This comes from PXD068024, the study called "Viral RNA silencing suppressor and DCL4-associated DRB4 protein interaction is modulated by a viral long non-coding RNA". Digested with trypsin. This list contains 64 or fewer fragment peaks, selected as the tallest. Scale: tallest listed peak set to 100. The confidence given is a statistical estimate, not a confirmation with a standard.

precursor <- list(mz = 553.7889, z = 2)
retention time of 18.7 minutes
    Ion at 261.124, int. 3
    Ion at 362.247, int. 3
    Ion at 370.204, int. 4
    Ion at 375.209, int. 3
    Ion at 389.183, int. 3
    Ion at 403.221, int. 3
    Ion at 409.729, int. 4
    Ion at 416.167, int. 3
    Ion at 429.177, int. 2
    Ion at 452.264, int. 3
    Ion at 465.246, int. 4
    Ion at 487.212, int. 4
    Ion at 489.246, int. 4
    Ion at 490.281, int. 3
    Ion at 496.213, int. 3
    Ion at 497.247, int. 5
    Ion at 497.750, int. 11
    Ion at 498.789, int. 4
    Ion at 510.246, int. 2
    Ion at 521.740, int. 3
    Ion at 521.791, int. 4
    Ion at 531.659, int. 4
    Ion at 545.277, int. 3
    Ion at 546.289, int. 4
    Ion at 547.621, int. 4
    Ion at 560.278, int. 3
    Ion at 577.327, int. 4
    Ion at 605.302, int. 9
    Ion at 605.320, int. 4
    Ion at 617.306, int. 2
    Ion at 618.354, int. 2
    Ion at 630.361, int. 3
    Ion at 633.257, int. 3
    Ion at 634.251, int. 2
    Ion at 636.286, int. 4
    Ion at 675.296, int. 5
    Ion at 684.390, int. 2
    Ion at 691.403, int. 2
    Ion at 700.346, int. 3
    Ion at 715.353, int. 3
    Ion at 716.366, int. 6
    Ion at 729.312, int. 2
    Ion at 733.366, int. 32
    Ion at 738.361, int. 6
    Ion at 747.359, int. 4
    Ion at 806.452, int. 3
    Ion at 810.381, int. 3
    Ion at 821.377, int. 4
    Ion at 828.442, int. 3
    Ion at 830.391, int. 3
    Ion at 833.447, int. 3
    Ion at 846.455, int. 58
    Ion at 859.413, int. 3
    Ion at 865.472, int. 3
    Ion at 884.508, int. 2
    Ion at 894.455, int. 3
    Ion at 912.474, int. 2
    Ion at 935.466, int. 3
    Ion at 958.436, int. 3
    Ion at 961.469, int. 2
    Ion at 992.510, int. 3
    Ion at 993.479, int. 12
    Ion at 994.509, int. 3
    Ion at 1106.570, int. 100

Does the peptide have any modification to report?
Yes, oxidation on M2.

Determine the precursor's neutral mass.
M = (m/z − 1.00728) × 2 = 1105.563 Da.

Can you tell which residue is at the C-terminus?
The residue is lysine (K).

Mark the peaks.
precursor: 1106.570
y7: 846.455
y6: 733.366
y8: 993.479
y8++: 497.247
precursor-CH4SO++: 521.791
y8-CH4SO++: 465.246
y5: 605.320
b2: 261.124
internal M[Oxidation]IQ: 389.183
y7-H2O: 828.442
precursor-NH3++: 545.277
b7: 859.413
y6-H2O: 715.353
y4: 490.281
b6-NH3: 729.312

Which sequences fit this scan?
- IM[Oxidation]IQDELTK | 99%